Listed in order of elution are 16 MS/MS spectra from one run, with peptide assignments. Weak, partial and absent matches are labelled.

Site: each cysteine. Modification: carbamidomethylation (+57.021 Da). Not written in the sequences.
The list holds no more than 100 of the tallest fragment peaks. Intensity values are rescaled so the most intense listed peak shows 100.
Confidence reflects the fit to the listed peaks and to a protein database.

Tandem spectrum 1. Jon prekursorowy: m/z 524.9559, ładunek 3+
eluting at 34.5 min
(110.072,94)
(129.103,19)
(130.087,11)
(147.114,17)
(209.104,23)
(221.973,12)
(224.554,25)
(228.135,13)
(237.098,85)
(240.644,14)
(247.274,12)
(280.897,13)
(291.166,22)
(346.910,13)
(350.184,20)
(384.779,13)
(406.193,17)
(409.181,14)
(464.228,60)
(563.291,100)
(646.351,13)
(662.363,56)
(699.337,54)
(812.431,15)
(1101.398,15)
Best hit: (fo)-AHINVVVIGHVDSGK (0.90)
PTMs: formylation on the N-terminus
Precursor neutral mass: 1571.846 Da
Stretches of unproven order: A1-H2, G9-V11, S13-G14
Ions assigned: 147.114: y1 | 291.166: y3 | 406.193: y4 | 699.337: y7 | 812.431: y8 | 237.098: b2 | 350.184: b3 | 464.228: b4 | 563.291: b5 | 662.363: b6 | 129.103: y1-H2O | 130.087: y1-NH3 | 209.104: a2 | 228.135: IN internal | 409.181: GHVD internal | 110.072: imm. H

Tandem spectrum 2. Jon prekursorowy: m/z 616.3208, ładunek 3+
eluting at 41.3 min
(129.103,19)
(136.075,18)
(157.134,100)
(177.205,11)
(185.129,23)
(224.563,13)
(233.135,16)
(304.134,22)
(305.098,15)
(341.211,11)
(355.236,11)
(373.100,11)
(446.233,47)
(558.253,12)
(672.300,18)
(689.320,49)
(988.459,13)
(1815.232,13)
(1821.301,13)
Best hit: AIIGVM(ox)IESNINEGNQK with an M+1 precursor (0.90)
PTMs: oxidation on M6
Precursor neutral mass: 1845.941 Da (M+1 peak)
Stretches of unproven order: A1-I2, I3-G4, V5-I11, N12-E13, G14-K17
Ions assigned: 446.233: y4 | 689.320: y6 | 185.129: b2 | 355.236: b4 | 129.103: y1-H2O | 558.253: y5-NH3 | 672.300: y6-NH3 | 157.134: a2 | 304.134: GVM(ox) internal

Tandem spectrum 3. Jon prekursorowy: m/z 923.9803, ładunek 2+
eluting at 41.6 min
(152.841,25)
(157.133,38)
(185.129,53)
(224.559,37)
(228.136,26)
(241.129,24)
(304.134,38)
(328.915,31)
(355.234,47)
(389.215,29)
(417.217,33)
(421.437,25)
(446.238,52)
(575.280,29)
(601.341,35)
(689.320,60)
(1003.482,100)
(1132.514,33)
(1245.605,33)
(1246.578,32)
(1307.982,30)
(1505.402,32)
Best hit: AIIGVM(ox)IESNINEGNQK with an M+1 precursor (0.99)
PTMs: oxidation on M6
Precursor neutral mass: 1845.946 Da (M+1 peak)
Stretches of unproven order: A1-I2, I3-G4, V5-M6, S9-I11, N15-K17
Ions assigned: 389.215: y3 | 446.238: y4 | 575.280: y5 | 689.320: y6 | 1003.482: y9 | 1132.514: y10 | 1245.605: y11 | 185.129: b2 | 355.234: b4 | 601.341: b6 | 157.133: a2 | 228.136: NI internal | 304.134: GVM(ox) internal | 417.217: IGVM(ox) internal

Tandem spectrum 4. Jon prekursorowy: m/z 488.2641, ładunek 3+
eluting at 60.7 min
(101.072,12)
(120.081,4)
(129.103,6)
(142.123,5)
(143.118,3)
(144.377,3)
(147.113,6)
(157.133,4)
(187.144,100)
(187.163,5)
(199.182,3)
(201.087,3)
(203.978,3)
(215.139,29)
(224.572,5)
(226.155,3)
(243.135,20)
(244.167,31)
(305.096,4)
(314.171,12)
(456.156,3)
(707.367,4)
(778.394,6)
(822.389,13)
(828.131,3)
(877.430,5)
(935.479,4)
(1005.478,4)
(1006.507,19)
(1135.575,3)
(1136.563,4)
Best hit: TLLEAIDAIEQPK and a sodium ion in place of a proton (+21.982 Da), position not fixed by the fragments (0.90)
Precursor neutral mass: 1461.770 Da
Ions assigned: 147.113: y1 | 244.167: y2 | 707.367: y6 | 822.389: y7 | 935.479: y8 | 1006.507: y9 | 1135.575: y10 | 215.139: b2 | 129.103: y1-H2O | 226.155: y2-H2O | 187.144: a2 | 201.087: EA internal | 243.135: LE internal | 314.171: LEA internal | 101.072: imm. Q

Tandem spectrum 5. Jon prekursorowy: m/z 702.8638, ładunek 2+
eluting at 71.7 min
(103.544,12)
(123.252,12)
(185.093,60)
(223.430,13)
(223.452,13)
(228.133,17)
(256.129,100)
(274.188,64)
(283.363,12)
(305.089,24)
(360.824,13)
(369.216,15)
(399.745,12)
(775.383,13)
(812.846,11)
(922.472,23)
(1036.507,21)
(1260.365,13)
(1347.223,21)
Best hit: (fo)-GVAINFVTADDVR (0.85) / anything else (0.15)
PTMs: formylation on the N-terminus
Precursor neutral mass: 1403.713 Da
Stretches of unproven order: G1-V2, V7-D11, V12-R13
Ions assigned: 274.188: y2 | 775.383: y7 | 922.472: y8 | 1036.507: y9 | 185.093: b2 | 256.129: b3 | 369.216: b4 | 228.133: a3

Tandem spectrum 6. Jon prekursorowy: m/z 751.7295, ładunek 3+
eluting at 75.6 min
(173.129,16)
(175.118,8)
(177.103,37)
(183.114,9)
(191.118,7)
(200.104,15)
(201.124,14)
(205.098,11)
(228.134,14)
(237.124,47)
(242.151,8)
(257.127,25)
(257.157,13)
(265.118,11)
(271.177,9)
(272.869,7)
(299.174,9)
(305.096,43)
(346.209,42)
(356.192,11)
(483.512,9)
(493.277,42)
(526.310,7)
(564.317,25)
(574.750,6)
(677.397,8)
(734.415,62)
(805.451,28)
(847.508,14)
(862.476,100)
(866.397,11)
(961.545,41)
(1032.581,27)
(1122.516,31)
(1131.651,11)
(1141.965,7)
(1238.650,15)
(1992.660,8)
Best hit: GFYGGN(deam)GIVGAQVAVGAGLAFAQK (0.90)
PTMs: deamidation on N6
Precursor neutral mass: 2252.167 Da
Stretches of unproven order: G1-F2, Y3-V9, G10-Q12, A22-K24
Ions assigned: 346.209: y3 | 493.277: y4 | 564.317: y5 | 677.397: y6 | 734.415: y7 | 805.451: y8 | 862.476: y9 | 961.545: y10 | 1032.581: y11 | 1131.651: y12 | 205.098: b2 | 866.397: b9 | 1122.516: b12 | 177.103: a2 | 200.104: AQ internal | 228.134: QV internal | 242.151: AGL internal | 257.127: GAQ internal | 299.174: AQV internal | 356.192: VGAQ internal

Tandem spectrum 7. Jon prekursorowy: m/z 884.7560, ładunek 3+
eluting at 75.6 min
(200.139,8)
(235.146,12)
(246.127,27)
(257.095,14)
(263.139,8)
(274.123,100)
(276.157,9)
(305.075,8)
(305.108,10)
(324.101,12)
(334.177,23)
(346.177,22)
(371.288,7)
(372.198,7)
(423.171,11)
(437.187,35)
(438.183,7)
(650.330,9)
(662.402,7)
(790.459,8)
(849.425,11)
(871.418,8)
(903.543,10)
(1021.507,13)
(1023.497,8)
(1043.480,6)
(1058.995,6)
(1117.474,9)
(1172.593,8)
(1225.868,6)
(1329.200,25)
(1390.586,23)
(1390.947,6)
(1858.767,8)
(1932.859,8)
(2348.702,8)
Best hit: LCYVALDFEQEIQTAAQSSSLEK and a sodium ion in place of a proton (+21.982 Da), position not fixed by the fragments (0.40) / anything else (0.60)
Precursor neutral mass: 2651.246 Da
Ions assigned: 276.157: y2 | 650.330: y6 | 849.425: y8 | 1021.507: y10 | 1932.859: y17 | 1058.995: y19++ | 274.123: b2 | 437.187: b3 | 1390.586: b11 | 246.127: a2 | 263.139: YV internal | 324.101: CY internal

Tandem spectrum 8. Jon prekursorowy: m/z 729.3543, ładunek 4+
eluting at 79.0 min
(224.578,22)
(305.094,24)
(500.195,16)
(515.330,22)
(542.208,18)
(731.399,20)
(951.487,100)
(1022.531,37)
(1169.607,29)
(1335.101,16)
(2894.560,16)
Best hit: EPECVSLAWSADGQTLFAGYTDNIIR with an M+1 precursor (0.60) / anything else (0.40)
Precursor neutral mass: 2913.388 Da (M+1 peak)
Ions assigned: 515.330: y4 | 731.399: y6 | 951.487: y8 | 1022.531: y9 | 1169.607: y10

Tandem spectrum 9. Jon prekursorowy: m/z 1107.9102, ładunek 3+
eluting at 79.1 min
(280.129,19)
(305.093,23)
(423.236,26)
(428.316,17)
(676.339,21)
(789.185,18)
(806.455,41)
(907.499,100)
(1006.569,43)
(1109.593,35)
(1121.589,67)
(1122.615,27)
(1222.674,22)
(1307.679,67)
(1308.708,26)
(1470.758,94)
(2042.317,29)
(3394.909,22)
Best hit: SEVN(deam)GRPLAALLANDGATVYSVDVTGVQVFTR with an M+1 precursor (0.90)
PTMs: deamidation on N4
Precursor neutral mass: 3320.709 Da (M+1 peak)
Stretches of unproven order: S1-L11, A13-V19, S21-V22, G26-V29, F30-R32
Ions assigned: 423.236: y3 | 806.455: y7 | 907.499: y8 | 1006.569: y9 | 1121.589: y10 | 1307.679: y12 | 1470.758: y13 | 1109.593: b11 | 1222.674: b12

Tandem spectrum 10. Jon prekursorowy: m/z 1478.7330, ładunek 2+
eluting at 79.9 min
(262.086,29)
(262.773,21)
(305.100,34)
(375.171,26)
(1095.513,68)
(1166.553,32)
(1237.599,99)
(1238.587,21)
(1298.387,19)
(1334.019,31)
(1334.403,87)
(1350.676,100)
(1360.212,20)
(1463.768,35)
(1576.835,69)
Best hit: NM(ox)ITGTSQADCAILIIAAGTGEFEAGISK with an M+1 precursor (0.90)
PTMs: oxidation on M2
Precursor neutral mass: 2955.451 Da (M+1 peak)
Stretches of unproven order: N1-M2, T4-I13, G19-K29
Ions assigned: 1095.513: y11 | 1166.553: y12 | 1237.599: y13 | 1350.676: y14 | 1463.768: y15 | 1576.835: y16 | 262.086: b2 | 375.171: b3

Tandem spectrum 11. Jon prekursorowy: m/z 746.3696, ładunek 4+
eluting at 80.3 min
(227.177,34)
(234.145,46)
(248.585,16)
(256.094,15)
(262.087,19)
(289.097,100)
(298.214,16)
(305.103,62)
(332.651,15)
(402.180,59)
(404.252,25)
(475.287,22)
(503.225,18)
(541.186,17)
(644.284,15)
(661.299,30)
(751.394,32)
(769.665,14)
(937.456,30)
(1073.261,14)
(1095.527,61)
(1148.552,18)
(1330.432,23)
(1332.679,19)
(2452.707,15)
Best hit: (carb)-NMITGTSQADCAILIIAAGTGEFEAGISK (0.40) / anything else (0.60)
Precursor neutral mass: 2981.449 Da
Ions assigned: 234.145: y2 | 404.252: y4 | 475.287: y5 | 751.394: y7 | 937.456: y9 | 1095.527: y11 | 289.097: b2 | 402.180: b3 | 503.225: b4 | 661.299: b6 | 1148.552: y12-H2O | 1332.679: y14-H2O | 227.177: IL internal | 298.214: AIL internal

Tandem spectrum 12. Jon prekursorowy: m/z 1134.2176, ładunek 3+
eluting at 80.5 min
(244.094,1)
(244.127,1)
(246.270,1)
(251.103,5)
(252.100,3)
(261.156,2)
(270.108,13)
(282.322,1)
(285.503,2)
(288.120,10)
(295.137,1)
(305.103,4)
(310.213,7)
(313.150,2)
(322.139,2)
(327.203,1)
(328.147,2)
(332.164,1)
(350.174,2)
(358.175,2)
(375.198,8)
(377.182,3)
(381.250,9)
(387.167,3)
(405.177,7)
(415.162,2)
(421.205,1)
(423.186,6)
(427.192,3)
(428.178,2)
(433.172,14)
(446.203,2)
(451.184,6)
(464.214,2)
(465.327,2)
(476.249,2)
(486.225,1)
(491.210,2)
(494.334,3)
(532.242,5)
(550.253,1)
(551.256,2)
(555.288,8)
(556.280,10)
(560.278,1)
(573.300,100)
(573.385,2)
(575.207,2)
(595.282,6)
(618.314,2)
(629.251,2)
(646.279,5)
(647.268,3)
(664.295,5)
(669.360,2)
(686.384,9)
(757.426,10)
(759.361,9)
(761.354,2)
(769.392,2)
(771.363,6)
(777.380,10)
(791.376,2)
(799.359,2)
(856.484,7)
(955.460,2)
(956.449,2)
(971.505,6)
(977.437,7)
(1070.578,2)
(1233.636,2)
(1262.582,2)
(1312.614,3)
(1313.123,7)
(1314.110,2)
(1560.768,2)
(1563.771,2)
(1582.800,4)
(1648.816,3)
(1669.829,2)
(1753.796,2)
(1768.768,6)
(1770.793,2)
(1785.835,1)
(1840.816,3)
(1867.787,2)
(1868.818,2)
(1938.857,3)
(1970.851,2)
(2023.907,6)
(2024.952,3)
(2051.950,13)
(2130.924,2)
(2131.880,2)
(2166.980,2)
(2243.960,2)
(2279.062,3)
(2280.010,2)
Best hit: EASYVNIPVIALCDADSPTEYVDVAIPTNNK, carrying a sodium ion in place of a proton (+21.982 Da) at an undetermined site (0.90)
Precursor neutral mass: 3399.631 Da
Ions assigned: 261.156: y2 | 375.198: y3 | 476.249: y4 | 573.300: y5 | 686.384: y6 | 757.426: y7 | 856.484: y8 | 971.505: y9 | 1070.578: y10 | 1233.636: y11 | 1560.768: y14 | 2130.924: y19 | 1312.614: y24++ | 288.120: b3 | 451.184: b4 | 550.253: b5 | 664.295: b6 | 777.380: b7 | 1753.796: b16 | 1840.816: b17 | 244.127: y2-NH3 | 358.175: y3-NH3 | 555.288: y5-H2O | 556.280: y5-NH3 | 669.360: y6-NH3 | 977.437: y18-NH3++ | 270.108: b3-H2O | 433.172: b4-H2O | 532.242: b5-H2O | 646.279: b6-H2O | 647.268: b6-NH3 | 759.361: b7-H2O | 423.186: a4 | 251.103: SY internal | 295.137: PTN-H2O internal | 310.213: IPV internal | 313.150: PTN internal | 322.139: ASY internal | 327.203: VNI internal | 328.147: PTE internal | 377.182: YVN internal | 381.250: PVIA internal | 421.205: ASYV internal | 427.192: PTNN internal | 464.214: SYVN internal | 491.210: PTEY internal | 494.334: PVIAL internal | 1313.123: y24++ M+1

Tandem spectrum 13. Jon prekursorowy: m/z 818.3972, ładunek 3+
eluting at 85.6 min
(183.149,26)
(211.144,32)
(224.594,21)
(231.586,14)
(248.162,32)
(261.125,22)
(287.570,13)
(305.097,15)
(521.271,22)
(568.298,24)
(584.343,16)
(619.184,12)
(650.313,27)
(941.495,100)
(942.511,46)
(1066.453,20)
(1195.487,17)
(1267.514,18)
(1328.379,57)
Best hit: YPIPLLEDPFAEDDWESWTK with an M+2 precursor (0.90)
PTMs: none
Precursor neutral mass: 2452.170 Da (M+2 peak)
Stretches of unproven order: Y1-P2, I3-L5, L6-D8, P9-A11, D13-W15, S17-W18, T19-K20
Ions assigned: 248.162: y2 | 521.271: y4 | 650.313: y5 | 1066.453: y8 | 1195.487: y9 | 261.125: b2 | 584.343: b5 | 941.495: b8 | 183.149: PI-CO internal | 211.144: PI internal | 568.298: PLLED internal

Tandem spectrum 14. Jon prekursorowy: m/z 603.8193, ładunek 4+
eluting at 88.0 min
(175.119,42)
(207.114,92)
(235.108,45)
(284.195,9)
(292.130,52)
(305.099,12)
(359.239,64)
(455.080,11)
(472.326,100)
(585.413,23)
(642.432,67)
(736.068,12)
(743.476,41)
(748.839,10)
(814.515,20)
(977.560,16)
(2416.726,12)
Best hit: AYGIEN(deam)GLTNWAAAYATGLLLAR with an M+2 precursor (0.70) / AYGIENGLTN(deam)WAAAYATGLLLAR with an M+2 precursor (0.15) / AYGIENGLTNWAAAYATGLLLAR with an M+3 precursor (0.05)
The 1 Da shift has two readings: isotope or deamidation.
Precursor neutral mass: 2411.248 Da (M+2 peak)
Ions assigned for the first candidate: 175.119: y1 | 359.239: y3 | 472.326: y4 | 585.413: y5 | 642.432: y6 | 743.476: y7 | 814.515: y8 | 235.108: b2 | 292.130: b3 | 207.114: a2 | 284.195: GLL internal

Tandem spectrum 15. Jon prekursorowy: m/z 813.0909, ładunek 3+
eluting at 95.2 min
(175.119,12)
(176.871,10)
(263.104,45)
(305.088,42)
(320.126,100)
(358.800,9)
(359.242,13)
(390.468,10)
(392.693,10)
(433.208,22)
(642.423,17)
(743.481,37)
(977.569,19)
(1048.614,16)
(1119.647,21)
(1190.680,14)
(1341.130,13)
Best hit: (fo)-AYGIENGLTNWAAAYATGLLLAR (0.85) / anything else (0.15)
PTMs: formylation on the N-terminus
Precursor neutral mass: 2436.251 Da
Stretches of unproven order: A1-Y2, E5-W11, Y15-A16, G18-L20, L21-A22
Ions assigned: 175.119: y1 | 359.242: y3 | 642.423: y6 | 743.481: y7 | 977.569: y9 | 1048.614: y10 | 1119.647: y11 | 1190.680: y12 | 263.104: b2 | 320.126: b3 | 433.208: b4

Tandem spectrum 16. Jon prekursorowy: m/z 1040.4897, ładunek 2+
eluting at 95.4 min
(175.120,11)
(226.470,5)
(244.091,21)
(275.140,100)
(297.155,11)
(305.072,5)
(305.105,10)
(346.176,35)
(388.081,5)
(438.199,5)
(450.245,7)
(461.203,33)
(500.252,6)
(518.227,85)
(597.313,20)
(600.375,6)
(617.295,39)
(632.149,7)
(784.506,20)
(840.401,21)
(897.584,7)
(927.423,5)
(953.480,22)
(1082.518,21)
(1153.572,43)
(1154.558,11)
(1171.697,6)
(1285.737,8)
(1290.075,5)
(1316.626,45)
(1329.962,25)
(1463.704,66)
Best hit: (fo)-FVADGVFYAELNEFFQR (0.90)
PTMs: formylation on the N-terminus
Precursor neutral mass: 2078.965 Da
Stretches of unproven order: F1-V2, N12-E13, F15-Q16
Ions assigned: 175.120: y1 | 450.245: y3 | 597.313: y4 | 840.401: y6 | 953.480: y7 | 1082.518: y8 | 1153.572: y9 | 1316.626: y10 | 1463.704: y11 | 275.140: b2 | 346.176: b3 | 461.203: b4 | 518.227: b5 | 617.295: b6 | 927.423: b8 | 244.091: NE internal

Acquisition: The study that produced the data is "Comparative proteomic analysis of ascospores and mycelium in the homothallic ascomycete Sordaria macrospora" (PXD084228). The sample under study is from Sordaria macrospora. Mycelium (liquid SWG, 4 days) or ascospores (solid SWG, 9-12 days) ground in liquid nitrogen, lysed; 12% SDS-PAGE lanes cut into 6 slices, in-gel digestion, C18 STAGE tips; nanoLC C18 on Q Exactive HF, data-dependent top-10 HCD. Recorded for this sample: genotype: wild type; medium: SWG medium. Protein cleavage by trypsin. Instrument: Q Exactive HF; fragmentation: HCD.